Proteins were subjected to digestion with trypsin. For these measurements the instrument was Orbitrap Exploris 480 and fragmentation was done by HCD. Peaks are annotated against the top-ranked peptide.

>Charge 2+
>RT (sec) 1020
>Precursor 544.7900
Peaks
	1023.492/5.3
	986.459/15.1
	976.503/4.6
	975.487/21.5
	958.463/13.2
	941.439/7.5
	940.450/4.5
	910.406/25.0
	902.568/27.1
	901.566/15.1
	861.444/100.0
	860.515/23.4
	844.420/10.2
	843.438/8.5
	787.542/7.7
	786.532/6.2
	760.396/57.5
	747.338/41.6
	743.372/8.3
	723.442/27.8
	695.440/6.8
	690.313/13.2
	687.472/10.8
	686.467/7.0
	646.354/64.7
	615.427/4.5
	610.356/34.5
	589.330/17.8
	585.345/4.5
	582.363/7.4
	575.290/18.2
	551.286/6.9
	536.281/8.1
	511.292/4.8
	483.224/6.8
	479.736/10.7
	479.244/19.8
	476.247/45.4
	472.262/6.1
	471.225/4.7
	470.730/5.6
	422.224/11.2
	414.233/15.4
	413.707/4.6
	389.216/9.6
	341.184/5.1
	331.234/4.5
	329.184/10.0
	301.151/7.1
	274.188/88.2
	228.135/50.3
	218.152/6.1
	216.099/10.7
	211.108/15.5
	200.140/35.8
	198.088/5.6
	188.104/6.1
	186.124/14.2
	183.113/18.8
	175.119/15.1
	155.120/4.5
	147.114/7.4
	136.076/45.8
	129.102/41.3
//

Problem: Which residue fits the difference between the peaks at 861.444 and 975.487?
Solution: The two peaks differ by 114.043; this matches asparagine (N), residue mass 114.043.

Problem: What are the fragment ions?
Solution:
m/z 175.119: y1
m/z 274.188: y2
m/z 389.216: y3
m/z 476.247: y4
m/z 589.330: y5
m/z 646.354: y6
m/z 760.396: y7
m/z 861.444: y8
m/z 975.487: y9
m/z 228.135: b2
m/z 329.184: b3
m/z 743.372: y7-NH3
m/z 843.438: y8-H2O
m/z 844.420: y8-NH3
m/z 422.224: y8-H2O 2+
m/z 958.463: y9-NH3
m/z 479.244: y9-H2O 2+
m/z 479.736: y9-NH3 2+
m/z 211.108: b2-NH3
m/z 483.224: b5-NH3
m/z 200.140: a2
m/z 536.281: precursor-NH3 2+
m/z 188.104: int(NT-CO)
m/z 198.088: int(NT-H2O)
m/z 216.099: int(NT)

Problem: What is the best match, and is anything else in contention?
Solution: LNTNGLSDVR [confident]

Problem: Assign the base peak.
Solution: The peak at m/z 861.444 is y8: the last 8 residues (TNGLSDVR), charge 1+.

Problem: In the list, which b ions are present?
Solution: b2 and b3.

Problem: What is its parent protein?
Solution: Protein-export membrane protein SecD (secD, Q6LX30, Methanococcus maripaludis), residues 64 to 73.